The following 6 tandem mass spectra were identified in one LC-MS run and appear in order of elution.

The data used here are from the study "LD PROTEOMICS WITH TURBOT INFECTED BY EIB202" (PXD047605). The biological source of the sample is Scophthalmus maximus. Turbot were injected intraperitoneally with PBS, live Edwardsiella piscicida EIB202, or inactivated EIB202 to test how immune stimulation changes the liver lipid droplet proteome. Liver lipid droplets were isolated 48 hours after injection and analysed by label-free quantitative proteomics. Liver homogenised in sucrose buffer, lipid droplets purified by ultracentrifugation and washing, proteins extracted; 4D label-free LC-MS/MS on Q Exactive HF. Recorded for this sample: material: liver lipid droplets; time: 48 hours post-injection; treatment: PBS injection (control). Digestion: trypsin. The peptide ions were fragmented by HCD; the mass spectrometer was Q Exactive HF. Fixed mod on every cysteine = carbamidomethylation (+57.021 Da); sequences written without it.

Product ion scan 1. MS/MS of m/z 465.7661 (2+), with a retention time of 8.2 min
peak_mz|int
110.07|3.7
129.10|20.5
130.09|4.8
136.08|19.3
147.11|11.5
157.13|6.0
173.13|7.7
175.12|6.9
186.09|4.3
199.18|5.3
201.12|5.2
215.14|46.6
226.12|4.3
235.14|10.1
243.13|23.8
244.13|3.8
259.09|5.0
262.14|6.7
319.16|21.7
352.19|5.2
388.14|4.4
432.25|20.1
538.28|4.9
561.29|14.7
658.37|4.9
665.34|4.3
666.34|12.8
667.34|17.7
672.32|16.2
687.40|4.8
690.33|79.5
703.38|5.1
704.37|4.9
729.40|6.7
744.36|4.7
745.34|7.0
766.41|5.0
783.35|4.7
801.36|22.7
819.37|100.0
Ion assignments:
- 147.11: y1
- 262.14: y2
- 432.25: y4
- 561.29: y5
- 129.10: y1-H2O
- 130.09: y1-NH3
- 244.13: y2-H2O
- 766.41: b7-H2O
Candidate: QIKEGLDK
Probability: 85%
PTMs: none; Order taken from the database: Q1-K3, G5-L6

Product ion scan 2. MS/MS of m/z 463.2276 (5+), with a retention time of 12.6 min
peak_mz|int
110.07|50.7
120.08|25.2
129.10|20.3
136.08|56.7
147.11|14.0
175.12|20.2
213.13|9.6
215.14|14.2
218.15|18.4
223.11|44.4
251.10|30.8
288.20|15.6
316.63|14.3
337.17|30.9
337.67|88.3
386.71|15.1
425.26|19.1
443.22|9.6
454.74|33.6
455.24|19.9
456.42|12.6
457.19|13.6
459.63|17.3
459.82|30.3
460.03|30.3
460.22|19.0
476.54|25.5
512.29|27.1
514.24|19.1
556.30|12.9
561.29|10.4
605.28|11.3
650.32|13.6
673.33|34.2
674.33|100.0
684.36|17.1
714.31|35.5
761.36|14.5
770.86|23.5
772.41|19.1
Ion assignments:
- 175.12: y1
- 288.20: y2
- 425.26: y3
- 213.13: y3²⁺
- 512.29: y4
- 772.41: y6
- 386.71: y6²⁺
- 316.63: b5²⁺
- 714.31: b11²⁺
- 476.54: b11³⁺
- 770.86: b12²⁺
- 514.24: b12³⁺
- 459.63: parent-H2O⁵⁺
- 459.82: parent-NH3⁵⁺
- 223.11: internal YS-CO
- 251.10: internal YS
- 110.07: immonium H
- 120.08: immonium F
- 136.08: immonium Y
- 460.03: parent-NH3⁵⁺ iso1
- 460.22: parent-NH3⁵⁺ iso2
Candidate: HQNHDHERPEFIPYSHLR
Probability: 90%
PTMs: none; Order taken from the database: H1-D5, H6-F11, P13-Y14

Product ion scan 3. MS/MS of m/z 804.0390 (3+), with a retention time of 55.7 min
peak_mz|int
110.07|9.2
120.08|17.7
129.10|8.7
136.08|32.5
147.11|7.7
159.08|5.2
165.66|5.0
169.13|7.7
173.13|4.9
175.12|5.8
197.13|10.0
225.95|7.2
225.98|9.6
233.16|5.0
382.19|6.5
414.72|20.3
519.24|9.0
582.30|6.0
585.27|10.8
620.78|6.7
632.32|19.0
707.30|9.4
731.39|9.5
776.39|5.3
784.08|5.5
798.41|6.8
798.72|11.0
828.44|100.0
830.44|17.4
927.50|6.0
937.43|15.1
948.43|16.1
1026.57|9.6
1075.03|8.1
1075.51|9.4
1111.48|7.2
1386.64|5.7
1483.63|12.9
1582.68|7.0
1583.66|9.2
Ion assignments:
- 175.12: y1
- 519.24: y4
- 632.32: y5
- 731.39: y6
- 828.44: y7
- 414.72: y7²⁺
- 927.50: y8
- 585.27: b6
- 948.43: b9
- 1111.48: b10
- 620.78: b11²⁺
- 1483.63: b14
- 1582.68: b15
- 937.43: b18-H2O²⁺
- 169.13: internal VP-CO
- 197.13: internal VP
- 110.07: immonium H
- 120.08: immonium F
- 136.08: immonium Y
Candidate: SHFGGVSFEYEGDAVPVLSPCR
Probability: 90%
PTMs: only the fixed ones; Order taken from the database: S1-V6, S7-E9, G12-A14, S19-C21

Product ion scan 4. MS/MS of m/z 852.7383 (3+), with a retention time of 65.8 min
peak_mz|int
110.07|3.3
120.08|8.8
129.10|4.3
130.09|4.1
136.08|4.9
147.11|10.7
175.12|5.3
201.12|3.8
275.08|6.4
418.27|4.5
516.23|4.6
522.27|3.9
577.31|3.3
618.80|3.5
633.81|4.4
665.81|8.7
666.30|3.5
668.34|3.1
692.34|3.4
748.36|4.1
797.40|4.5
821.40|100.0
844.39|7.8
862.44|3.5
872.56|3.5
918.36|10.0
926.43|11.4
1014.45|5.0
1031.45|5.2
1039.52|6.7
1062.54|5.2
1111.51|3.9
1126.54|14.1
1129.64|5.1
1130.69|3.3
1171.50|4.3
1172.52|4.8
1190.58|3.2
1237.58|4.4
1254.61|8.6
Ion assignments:
- 147.11: y1
- 668.34: y5
- 926.43: y7
- 1039.52: y8
- 1126.54: y9
- 1254.61: y10
- 275.08: b2
- 918.36: b8
- 1031.45: b9
- 129.10: y1-H2O
- 130.09: y1-NH3
- 1062.54: y9-CH4SO
- 1237.58: y10-NH3
- 618.80: y10-H2O²⁺
- 1171.50: b11-H2O
- 120.08: immonium F
Candidate: NCETLDANLASIQSIEEQM[Oxidation]FVK
Probability: 90%
PTMs: oxidation on M19; Order taken from the database: N1-C2, E3-N8, A10-I12, Q18-V21

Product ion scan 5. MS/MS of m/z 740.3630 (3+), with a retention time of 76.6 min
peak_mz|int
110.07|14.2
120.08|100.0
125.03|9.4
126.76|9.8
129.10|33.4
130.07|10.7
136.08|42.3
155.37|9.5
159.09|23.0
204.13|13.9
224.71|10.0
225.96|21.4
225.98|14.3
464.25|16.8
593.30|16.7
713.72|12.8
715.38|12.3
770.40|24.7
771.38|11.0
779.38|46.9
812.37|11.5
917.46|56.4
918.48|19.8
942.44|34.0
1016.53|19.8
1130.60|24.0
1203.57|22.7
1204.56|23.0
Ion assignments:
- 204.13: y2
- 464.25: y4
- 593.30: y5
- 779.38: y6
- 942.44: y7
- 1203.57: y9
- 770.40: b8
- 917.46: b9
- 1016.53: b10
- 1130.60: b11
- 129.10: y1-H2O
- 715.38: y6-CH4SO
- 120.08: immonium F
- 136.08: immonium Y
- 159.09: immonium W
- 1204.56: y9 iso1
Candidate: KEGPSLSAFVNFYWEM[Oxidation]LGK
Probability: 99%
PTMs: oxidation on M16; Order taken from the database: K1-A8, M16-L17, G18-K19

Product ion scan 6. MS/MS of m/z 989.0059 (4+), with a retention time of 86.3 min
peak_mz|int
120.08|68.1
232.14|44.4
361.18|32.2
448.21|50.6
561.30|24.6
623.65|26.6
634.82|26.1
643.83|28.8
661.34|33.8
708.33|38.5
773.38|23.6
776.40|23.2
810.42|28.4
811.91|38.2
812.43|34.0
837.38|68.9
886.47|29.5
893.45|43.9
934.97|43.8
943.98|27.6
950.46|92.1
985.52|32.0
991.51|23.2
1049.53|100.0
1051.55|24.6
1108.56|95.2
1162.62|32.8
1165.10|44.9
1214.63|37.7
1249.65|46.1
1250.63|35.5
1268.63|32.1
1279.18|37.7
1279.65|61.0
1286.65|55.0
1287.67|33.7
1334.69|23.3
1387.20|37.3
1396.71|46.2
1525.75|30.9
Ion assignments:
- 232.14: y2
- 361.18: y3
- 448.21: y4
- 561.30: y5
- 708.33: y6
- 837.38: y7
- 950.46: y8
- 1049.53: y9
- 1162.62: y10
- 1249.65: y11
- 1396.71: y12
- 1525.75: y13
- 1286.65: b13
- 643.83: b13²⁺
- 776.40: b16²⁺
- 811.91: b17²⁺
- 893.45: b18²⁺
- 943.98: b19²⁺
- 1108.56: b22²⁺
- 1165.10: b23²⁺
- 1214.63: b24²⁺
- 773.38: y7-CH4SO
- 886.47: y8-CH4SO
- 1268.63: b13-H2O
- 634.82: b13-H2O²⁺
- 934.97: b19-H2O²⁺
- 991.51: b20-H2O²⁺
- 1387.20: b27-H2O²⁺
- 120.08: immonium F
Candidate: VGAVTHHPVGETTPPAAYTITDLVEFSIVIEM[Oxidation]LSEGR
Probability: 99%
PTMs: oxidation on M32; Species: Scophthalmus maximus; Order taken from the database: V1-T13, P14-A16, I20-D22, G36-R37